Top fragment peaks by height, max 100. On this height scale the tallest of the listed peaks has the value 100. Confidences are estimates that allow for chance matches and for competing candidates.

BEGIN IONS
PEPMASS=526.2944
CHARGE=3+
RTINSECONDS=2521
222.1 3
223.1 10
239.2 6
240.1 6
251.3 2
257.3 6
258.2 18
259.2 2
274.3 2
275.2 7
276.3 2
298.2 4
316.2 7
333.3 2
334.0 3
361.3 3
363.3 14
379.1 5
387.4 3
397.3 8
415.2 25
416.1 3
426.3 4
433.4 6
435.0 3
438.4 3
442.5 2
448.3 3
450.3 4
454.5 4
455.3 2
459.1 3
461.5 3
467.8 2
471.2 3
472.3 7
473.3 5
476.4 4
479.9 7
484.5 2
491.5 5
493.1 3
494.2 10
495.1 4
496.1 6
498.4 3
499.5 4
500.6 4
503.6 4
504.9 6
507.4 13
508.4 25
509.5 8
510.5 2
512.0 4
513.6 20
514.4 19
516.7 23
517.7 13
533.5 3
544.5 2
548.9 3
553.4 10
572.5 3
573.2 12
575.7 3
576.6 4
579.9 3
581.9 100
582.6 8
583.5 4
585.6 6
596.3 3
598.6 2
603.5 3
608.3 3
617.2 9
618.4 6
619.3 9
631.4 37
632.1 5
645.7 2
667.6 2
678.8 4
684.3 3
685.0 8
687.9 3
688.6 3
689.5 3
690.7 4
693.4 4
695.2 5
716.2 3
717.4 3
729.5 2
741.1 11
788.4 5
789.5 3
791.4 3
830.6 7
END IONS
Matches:
* N(+0.98)SLVGFKPTVGLTSR [98%]
Formula: C70H117N19O22
Precursor error: -0.4 ppm
Explained intensity: 31%
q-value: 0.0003
Observed mass: 1575.861 Da
Fragment annotation: 316.2 b3 | 363.3 y3 | 415.2 b4 | 416.1 b4+i | 472.3 b5 | 553.4 y10²⁺ | 581.9 y11²⁺ | 619.3 b6 | 631.4 y12²⁺ | 830.6 y8

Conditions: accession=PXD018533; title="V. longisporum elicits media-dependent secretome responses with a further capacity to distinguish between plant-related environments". The biological source of the sample is Verticillium longisporum. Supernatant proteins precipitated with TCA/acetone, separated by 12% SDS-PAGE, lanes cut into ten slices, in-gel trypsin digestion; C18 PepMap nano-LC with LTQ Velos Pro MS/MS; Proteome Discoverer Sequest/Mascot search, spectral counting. enzyme=trypsin. Fragment spectra were generated by CID and measured on LTQ Orbitrap Velos. Fragment tolerance: 0.5 m/z.